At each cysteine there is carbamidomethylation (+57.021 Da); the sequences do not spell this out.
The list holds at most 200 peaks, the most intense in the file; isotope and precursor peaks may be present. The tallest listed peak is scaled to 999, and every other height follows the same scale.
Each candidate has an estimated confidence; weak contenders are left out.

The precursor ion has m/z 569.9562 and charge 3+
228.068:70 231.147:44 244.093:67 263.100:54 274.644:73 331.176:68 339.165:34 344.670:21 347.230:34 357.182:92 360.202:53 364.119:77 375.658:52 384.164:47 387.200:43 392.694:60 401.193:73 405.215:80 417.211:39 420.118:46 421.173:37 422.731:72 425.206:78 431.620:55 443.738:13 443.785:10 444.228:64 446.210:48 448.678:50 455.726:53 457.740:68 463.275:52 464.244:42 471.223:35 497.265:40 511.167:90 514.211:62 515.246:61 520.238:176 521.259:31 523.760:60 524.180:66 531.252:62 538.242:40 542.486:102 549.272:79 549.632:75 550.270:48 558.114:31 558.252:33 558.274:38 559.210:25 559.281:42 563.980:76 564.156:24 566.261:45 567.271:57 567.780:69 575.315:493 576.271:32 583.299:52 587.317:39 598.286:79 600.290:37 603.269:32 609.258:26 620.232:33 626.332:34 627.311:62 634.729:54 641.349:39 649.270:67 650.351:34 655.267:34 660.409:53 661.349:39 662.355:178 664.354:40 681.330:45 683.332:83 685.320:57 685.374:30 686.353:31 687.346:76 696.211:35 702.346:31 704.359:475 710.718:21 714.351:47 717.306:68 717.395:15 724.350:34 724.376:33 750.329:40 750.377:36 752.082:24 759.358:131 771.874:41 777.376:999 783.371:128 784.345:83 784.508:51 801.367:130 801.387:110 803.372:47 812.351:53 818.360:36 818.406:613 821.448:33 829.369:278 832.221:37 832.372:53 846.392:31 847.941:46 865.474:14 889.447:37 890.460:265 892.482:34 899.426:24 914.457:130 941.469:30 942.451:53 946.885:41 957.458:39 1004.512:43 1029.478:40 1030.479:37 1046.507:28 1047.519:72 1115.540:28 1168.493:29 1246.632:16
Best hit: KEFGSLDINENNSLK
Match confidence: 0.99
Formula: C73H118N20O27 | Precursor mass error: -0.4 ppm | Matched intensity: 47% | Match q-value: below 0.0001 | Organism: Flavobacterium johnsoniae
Peak labels: 244.093 is internal NE; 347.230 is y3; 387.200 is b3-H2O; 401.193 is y7-NH3++; 405.215 is b3; 421.173 is internal EFGS; 444.228 is b4-H2O; 457.740 is y8-NH3++; 471.223 is internal INEN; 515.246 is y9-NH3++; 523.760 is y9++; 531.252 is b5-H2O; 549.272 is b5; 550.270 is b5 13C; 558.274 is b10-H2O++; 567.271 is b10++; 575.315 is y5; 662.355 is b6; 681.330 is b12++; 686.353 is y6-H2O; 704.359 is y6; 759.358 is b7-H2O; 777.376 is b7; 801.367 is y7-NH3; 818.406 is y7; 890.460 is b8; 914.457 is y8-NH3; 1004.512 is b9; 1029.478 is y9-NH3; 1030.479 is y9-NH3 13C; 1046.507 is y9; 1115.540 is b10-H2O; 1246.632 is y11

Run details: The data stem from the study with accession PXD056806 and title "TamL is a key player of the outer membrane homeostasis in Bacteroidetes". Sample: Flavobacterium johnsoniae. Conditions of this sample: medium: CYE medium. Cleaved with trypsin. Source instrument: timsTOF Pro.